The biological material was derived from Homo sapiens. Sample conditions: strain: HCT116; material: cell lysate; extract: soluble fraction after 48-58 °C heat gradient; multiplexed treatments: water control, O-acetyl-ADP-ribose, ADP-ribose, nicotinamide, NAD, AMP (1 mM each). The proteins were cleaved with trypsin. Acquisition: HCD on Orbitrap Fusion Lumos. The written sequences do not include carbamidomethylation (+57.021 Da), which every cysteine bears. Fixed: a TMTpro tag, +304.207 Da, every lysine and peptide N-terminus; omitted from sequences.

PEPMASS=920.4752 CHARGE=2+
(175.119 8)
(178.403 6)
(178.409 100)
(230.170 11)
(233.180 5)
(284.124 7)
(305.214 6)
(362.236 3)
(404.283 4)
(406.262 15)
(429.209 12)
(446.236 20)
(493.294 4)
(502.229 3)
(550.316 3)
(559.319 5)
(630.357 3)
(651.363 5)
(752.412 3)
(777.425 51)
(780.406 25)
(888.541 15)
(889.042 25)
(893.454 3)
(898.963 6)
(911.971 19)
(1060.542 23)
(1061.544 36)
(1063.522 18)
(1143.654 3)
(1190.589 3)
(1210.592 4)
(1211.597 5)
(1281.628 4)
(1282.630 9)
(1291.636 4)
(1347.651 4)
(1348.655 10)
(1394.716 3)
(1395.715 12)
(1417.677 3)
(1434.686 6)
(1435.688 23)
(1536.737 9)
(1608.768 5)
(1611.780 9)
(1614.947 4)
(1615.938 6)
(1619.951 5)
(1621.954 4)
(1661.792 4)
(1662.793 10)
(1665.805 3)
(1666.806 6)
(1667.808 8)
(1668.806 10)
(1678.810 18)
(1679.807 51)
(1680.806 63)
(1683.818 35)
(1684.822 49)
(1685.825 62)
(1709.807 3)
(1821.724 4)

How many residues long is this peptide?
The peptide is 15 residues long.

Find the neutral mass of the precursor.
Using (m/z − 1.00728) × 2, the mass is 1838.936 Da.

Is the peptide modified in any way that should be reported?
Modifications to report: none.

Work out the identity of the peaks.
- 175.12: y1
- 446.24: y4
- 559.32: y5
- 630.36: y6
- 777.43: y7
- 1060.54: y10
- 1347.65: y13
- 1434.69: y14
- 406.26: b1
- 493.29: b2
- 550.32: b3
- 651.36: b4
- 780.41: b5
- 1063.52: b8
- 1210.59: b9
- 1281.63: b10
- 1394.72: b11
- 429.21: y4-NH3
- 752.41: a5
- 284.12: int. PAD
- 502.23: int. PADFA
- 305.21: whole tag
- 1211.60: b9 13C

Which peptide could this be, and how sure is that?
TSGTEPADFALPSSR
Est. probability: 0.99
Not ruled out: none in contention

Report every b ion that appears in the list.
b1, b2, b3, b4, b5, b8, b9, b10 and b11.

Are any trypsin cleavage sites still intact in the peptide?
There are none.

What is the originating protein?
TP53-binding protein 1 (TP53BP1, Q12888), residues 1341 to 1355.